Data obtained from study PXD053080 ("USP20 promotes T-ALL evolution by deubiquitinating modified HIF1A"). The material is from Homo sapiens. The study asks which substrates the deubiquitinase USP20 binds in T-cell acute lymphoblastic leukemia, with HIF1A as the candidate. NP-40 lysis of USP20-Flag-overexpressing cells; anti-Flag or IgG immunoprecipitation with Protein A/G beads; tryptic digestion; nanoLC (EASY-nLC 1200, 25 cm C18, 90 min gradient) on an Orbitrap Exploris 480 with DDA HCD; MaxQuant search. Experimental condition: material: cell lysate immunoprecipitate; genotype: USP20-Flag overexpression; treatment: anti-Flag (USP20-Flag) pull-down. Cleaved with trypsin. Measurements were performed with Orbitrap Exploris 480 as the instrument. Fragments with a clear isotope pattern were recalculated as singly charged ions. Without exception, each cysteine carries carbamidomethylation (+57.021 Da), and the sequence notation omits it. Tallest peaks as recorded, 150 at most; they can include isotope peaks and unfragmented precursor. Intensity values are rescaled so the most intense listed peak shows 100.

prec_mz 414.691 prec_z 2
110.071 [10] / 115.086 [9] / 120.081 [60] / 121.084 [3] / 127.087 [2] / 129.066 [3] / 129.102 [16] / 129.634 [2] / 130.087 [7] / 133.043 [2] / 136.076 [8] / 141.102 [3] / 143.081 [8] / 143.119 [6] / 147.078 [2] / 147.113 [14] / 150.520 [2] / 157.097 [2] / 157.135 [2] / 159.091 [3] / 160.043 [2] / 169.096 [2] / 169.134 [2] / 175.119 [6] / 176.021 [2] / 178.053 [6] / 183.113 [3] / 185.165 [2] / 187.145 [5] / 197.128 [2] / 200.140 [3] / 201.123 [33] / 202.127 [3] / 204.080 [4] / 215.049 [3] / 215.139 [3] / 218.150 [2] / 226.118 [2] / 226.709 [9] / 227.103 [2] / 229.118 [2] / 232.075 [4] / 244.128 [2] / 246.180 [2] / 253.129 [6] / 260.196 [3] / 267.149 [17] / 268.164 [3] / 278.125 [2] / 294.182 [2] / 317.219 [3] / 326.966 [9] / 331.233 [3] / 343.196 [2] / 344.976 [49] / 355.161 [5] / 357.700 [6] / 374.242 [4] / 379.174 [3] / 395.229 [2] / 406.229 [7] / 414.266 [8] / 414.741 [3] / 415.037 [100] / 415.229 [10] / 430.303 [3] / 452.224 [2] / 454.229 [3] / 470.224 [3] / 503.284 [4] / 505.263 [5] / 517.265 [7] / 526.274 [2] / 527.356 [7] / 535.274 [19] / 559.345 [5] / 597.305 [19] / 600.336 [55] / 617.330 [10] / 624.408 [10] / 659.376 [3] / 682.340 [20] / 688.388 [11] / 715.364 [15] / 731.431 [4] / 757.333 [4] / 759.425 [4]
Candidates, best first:
  ACAMTFK | fairly confident, 95%
Modified residues: only the fixed ones
Calculated mass: 827.3670 Da
Matched intensity: 20%
Bonds covered: 6 of 6
Source protein: Rabankyrin-5 (ANKFY1, Q9P2R3)
Protein positions: 842-848
Taxon: Homo sapiens
Measured neutral mass: 827.367 Da
Marked peaks: 120.08 immonium F, 121.08 immonium F M+1, 129.10 y1-H2O, 130.09 y1-NH3, 133.04 immonium C(cam), 147.11 y1, 204.08 a2, 232.08 b2, 294.18 y2, 379.17 y6^2, 395.23 y3, 526.27 y4, 597.31 y5, 757.33 y6